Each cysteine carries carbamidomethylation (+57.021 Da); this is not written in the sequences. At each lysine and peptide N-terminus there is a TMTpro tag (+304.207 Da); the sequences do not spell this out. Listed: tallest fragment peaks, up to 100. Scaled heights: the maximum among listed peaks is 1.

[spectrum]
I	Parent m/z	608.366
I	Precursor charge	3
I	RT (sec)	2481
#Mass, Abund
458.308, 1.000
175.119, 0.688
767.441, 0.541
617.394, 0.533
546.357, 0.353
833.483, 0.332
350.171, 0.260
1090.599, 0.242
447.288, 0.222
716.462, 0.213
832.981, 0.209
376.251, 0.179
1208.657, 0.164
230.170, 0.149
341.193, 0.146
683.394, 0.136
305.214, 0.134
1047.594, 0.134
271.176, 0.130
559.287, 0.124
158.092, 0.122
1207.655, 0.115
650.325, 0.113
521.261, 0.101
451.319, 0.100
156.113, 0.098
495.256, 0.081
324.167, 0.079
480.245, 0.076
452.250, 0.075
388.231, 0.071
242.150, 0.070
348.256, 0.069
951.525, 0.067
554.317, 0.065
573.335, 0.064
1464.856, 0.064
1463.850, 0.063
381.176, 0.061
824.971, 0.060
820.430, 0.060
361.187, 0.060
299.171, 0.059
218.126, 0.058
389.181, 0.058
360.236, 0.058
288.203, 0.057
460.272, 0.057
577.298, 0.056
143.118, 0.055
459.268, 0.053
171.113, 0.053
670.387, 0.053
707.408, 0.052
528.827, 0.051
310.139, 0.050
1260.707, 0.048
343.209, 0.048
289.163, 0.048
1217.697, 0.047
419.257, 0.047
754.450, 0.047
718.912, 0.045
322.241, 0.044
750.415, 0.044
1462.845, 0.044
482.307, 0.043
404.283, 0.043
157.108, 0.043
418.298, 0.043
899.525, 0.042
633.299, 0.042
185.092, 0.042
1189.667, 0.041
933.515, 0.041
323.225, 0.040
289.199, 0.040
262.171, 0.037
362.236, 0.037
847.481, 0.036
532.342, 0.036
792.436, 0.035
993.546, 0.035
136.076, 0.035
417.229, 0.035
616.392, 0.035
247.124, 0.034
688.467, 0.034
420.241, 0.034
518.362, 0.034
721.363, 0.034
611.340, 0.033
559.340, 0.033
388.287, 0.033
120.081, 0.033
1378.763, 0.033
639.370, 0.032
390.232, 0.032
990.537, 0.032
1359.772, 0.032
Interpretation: AAVAVPSRPPDAVLR [near certain]
Share of listed intensity explained: 59%; Cleavages seen: 12 of 14; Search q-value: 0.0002; Source protein: Peroxisomal multifunctional enzyme type 2 (Hsd17b4, P97852); Organism: Rattus norvegicus; Residues whose order the peaks leave open: P6-R8
Marked peaks:
143.118 → internal AV-CO
157.108 → y1-H2O
158.092 → y1-NH3
171.113 → internal AV
175.119 → y1
185.092 → internal PS
242.150 → internal AVA
271.176 → y2-NH3
288.203 → y2
305.214 → intact tag
310.139 → internal PPD
341.193 → internal PSR
348.256 → a1
376.251 → b1
381.176 → internal PPDA
447.288 → b2
458.308 → y4
480.245 → internal PPDAV
518.362 → a3
528.827 → b8²⁺
546.357 → b3
554.317 → y10²⁺
573.335 → y5
617.394 → b4
639.370 → y12²⁺
650.325 → internal PSRPPD
670.387 → y6
683.394 → b11²⁺
688.467 → a5
716.462 → b5
718.912 → b12²⁺
750.415 → y7-NH3
767.441 → y7
993.546 → y9-NH3
1090.599 → y10-NH3
1189.667 → y11-NH3
1260.707 → y12-NH3
1359.772 → y13-NH3

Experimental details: The specimen is from Rattus norvegicus. The sample: material: whole brain. Proteins were digested with trypsin. The instrument was Orbitrap Fusion, and the fragmentation method was HCD.